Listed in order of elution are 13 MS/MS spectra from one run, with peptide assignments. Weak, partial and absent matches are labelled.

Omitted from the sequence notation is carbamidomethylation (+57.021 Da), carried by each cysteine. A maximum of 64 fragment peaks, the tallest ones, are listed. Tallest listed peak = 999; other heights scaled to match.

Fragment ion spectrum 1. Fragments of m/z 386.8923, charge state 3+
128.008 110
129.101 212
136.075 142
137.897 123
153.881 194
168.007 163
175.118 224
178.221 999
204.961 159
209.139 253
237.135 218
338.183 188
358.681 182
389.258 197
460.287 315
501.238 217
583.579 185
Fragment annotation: 389.258 -> y2 +K[+114.0429]K; 460.287 -> y3 +A; 237.135 -> b2 +HV; 338.183 -> b3 +T; 501.238 -> b4 +Y; 129.101 -> y1-H2O; 209.139 -> a2; 136.075 -> immonium Y
Sequences that fit:
- HVTYVVAK[+114.0429]K (0.95)
Theoretical neutral mass: 1157.6557 Da
Protein match: pre-rRNA 2'-O-ribose RNA methyltransferase FTSJ3 (FTSJ3, Q8IY81)
Observed mass: 1157.655 Da

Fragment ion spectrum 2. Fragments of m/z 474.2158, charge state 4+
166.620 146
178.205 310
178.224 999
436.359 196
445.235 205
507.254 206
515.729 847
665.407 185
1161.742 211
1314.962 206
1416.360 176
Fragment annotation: 507.254 -> y4; 515.729 -> y8++
Sequences that fit:
- MNK[+114.0429]QTFPEHCSLCK (0.60)
Observed mass: 1892.834 Da

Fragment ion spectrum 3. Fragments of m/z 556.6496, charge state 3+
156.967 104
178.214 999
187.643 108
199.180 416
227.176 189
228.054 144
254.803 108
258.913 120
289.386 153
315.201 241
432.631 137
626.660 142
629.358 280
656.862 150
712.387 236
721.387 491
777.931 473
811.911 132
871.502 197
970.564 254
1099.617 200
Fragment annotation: 315.201 -> y3 +PAK; 629.358 -> y6 +GEK; 871.502 -> y7 +K[+114.0429]; 970.564 -> y8 +V; 1099.617 -> y9 +E; 656.862 -> y11++ +NV; 721.387 -> y12++ +E; 777.931 -> y13++ +L; 227.176 -> b2 +IL; 712.387 -> y12-H2O++; 199.180 -> a2
Sequences that fit:
- ILENVEVK[+114.0429]GEKPAK (0.95)
Theoretical neutral mass: 1666.9254 Da
Protein match: Peptidyl-prolyl cis-trans isomerase D (PPID, Q08752)
Observed mass: 1666.927 Da

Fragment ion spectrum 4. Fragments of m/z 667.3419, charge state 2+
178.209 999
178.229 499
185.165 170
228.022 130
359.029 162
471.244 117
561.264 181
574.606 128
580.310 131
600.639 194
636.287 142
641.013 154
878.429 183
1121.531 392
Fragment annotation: 636.287 -> y6; 878.429 -> y7 +K[+114.0429]; 1121.531 -> y9 +GW; 561.264 -> y9++; 185.165 -> a2
Sequences that fit:
- VLGWK[+114.0429]DGESTK (0.90)
Theoretical neutral mass: 1332.6674 Da
Protein match: E3 ubiquitin-protein ligase MYCBP2 (MYCBP2, O75592)
Observed mass: 1332.669 Da

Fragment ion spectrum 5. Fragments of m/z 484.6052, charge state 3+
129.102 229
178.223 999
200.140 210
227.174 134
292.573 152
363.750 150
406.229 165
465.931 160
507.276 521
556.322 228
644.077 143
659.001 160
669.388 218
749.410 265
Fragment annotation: 406.229 -> y4; 507.276 -> y5 +T; 749.410 -> y6 +K[+114.0429]; 556.322 -> b4; 129.102 -> y1-H2O
Sequences that fit:
- KWQIFK[+114.0429]TSATK (0.90)
Theoretical neutral mass: 1450.7932 Da
Protein match: ADP-ribosylation factor-like protein 1 (ARL1, P40616)
Observed mass: 1450.794 Da

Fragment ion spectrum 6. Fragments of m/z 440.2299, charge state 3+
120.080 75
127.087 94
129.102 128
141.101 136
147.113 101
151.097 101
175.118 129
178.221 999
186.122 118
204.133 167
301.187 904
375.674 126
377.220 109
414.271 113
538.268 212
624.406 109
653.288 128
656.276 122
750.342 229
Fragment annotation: 175.118 -> y1 +R; 653.288 -> y5; 750.342 -> y6 +P; 375.674 -> y6++; 186.122 -> a2
Sequences that fit:
- NVK[+114.0429]LPDAYER (0.90)
Theoretical neutral mass: 1317.6677 Da
Protein match: Glucose-6-phosphate 1-dehydrogenase (G6PD, P11413)
Observed mass: 1317.668 Da

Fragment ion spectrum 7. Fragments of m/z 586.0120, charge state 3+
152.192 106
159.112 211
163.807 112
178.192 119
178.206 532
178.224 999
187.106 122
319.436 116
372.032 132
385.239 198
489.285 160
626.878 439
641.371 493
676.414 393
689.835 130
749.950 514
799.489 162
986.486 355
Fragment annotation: 641.371 -> y6; 385.239 -> y7++ +K; 626.878 -> y10++ +K[+114.0429]LQ; 676.414 -> y11++ +V; 749.950 -> y12++ +F; 799.489 -> y13++ +V; 489.285 -> internal FVK[+114.0429]
Sequences that fit:
- ASVFVK[+114.0429]LQKPNAAIR (0.85)
Theoretical neutral mass: 1755.0155 Da
Observed mass: 1755.014 Da

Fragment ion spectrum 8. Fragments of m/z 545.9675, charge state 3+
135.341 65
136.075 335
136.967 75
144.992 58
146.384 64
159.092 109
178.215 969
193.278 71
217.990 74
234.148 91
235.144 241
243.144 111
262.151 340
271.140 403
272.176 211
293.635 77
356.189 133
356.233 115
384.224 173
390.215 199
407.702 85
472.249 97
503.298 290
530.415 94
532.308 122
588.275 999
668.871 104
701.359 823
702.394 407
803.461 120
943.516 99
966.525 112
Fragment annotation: 234.148 -> y2 +SK; 532.308 -> y5 +NAI; 803.461 -> y8 +TGI; 966.525 -> y9 +Y; 668.871 -> y11++ +K[+114.0429]Q; 272.176 -> a2; 136.075 -> immonium Y; 159.092 -> immonium W
Sequences that fit:
- WIK[+114.0429]QYTGINAISK (0.90)
Theoretical neutral mass: 1634.8780 Da
Protein match: Actin-related protein 3 (ACTR3, P61158)
Observed mass: 1634.881 Da

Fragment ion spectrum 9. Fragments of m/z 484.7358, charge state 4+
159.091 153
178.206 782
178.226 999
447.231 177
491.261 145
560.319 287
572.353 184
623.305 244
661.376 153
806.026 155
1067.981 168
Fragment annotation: 447.231 -> y3 +NWK; 560.319 -> y4 +L; 661.376 -> y5 +T; 159.091 -> immonium W
Sequences that fit:
- CFHQLMK[+114.0429]DTTLNWK (0.60)
Observed mass: 1934.914 Da

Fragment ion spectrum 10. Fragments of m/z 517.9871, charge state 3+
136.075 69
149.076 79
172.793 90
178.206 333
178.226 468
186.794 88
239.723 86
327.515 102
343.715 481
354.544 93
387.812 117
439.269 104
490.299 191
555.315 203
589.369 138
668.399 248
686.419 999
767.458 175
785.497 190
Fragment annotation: 490.299 -> y3 +K[+114.0429]TK; 589.369 -> y4 +V; 686.419 -> y5 +P; 343.715 -> y5++; 785.497 -> y6 +V; 555.315 -> b5; 668.399 -> b6 +L; 767.458 -> b7 +V; 439.269 -> internal PVK[+114.0429]
Sequences that fit:
- IENVVLVVPVK[+114.0429]TK (0.85)
- IENVVLVVPVKTK[+114.0429] (0.15)
The doubt is over which residue is modified.
Theoretical neutral mass: 1550.9396 Da
Protein match: Xaa-Pro aminopeptidase 1 (XPNPEP1, Q9NQW7)
Observed mass: 1550.939 Da

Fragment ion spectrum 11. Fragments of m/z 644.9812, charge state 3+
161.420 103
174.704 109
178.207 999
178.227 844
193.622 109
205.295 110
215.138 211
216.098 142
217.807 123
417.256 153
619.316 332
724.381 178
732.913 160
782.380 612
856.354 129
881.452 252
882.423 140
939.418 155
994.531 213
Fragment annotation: 417.256 -> y2 +K[+114.0429]R; 619.316 -> y4 +SD; 782.380 -> y5 +Y; 881.452 -> y6 +V; 994.531 -> y7 +L; 216.098 -> b2 +SQ
Sequences that fit:
- SQGCFPVYLVYSDK[+114.0429]R (0.90)
Theoretical neutral mass: 1931.9200 Da
Protein match: Nischarin (NISCH, Q9Y2I1)
Observed mass: 1931.922 Da

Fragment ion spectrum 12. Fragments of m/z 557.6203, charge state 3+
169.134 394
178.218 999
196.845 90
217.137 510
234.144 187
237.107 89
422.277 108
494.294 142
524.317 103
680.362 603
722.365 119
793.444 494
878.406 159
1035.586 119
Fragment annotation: 234.144 -> y2 +SK; 494.294 -> y4 +LF; 680.362 -> y6 +GE; 793.444 -> y7 +I; 1035.586 -> y8 +K[+114.0429]; 878.406 -> b6; 217.137 -> a2
Sequences that fit:
- LMDEFK[+114.0429]IGELFSK (0.90)
Theoretical neutral mass: 1669.8385 Da
Protein match: DNA-dependent protein kinase catalytic subunit (PRKDC, P78527)
Observed mass: 1669.839 Da

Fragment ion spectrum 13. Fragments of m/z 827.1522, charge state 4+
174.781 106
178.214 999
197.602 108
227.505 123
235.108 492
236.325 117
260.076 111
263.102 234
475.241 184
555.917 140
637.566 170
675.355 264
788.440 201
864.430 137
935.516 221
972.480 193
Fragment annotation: 475.241 -> y4; 675.355 -> y6 +TV; 788.440 -> y7 +I; 935.516 -> y8 +F; 864.430 -> y21+++; 263.102 -> b2 +DF; 972.480 -> b8; 235.108 -> a2
Sequences that fit:
- DFEPILEQQIHQDDFGESK[+114.0429]FITVGWGR (0.90)
Theoretical neutral mass: 3304.5789 Da
Protein match: Elongator complex protein 1 (ELP1, O95163)
Observed mass: 3304.580 Da

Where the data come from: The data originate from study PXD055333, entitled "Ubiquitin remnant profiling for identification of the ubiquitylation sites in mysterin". Derived from Homo sapiens. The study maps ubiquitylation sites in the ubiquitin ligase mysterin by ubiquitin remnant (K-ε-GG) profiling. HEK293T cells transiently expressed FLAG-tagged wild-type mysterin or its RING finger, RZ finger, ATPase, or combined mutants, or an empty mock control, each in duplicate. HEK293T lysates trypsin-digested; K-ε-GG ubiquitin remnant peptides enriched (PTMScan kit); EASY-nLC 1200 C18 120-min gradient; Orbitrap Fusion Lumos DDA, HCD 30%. Sample conditions: strain: HEK293T; material: cells; extract: K-ε-GG ubiquitin remnant peptide enrichment. Proteins were proteolysed with trypsin. How were the spectra acquired? On Orbitrap Fusion Lumos, using HCD.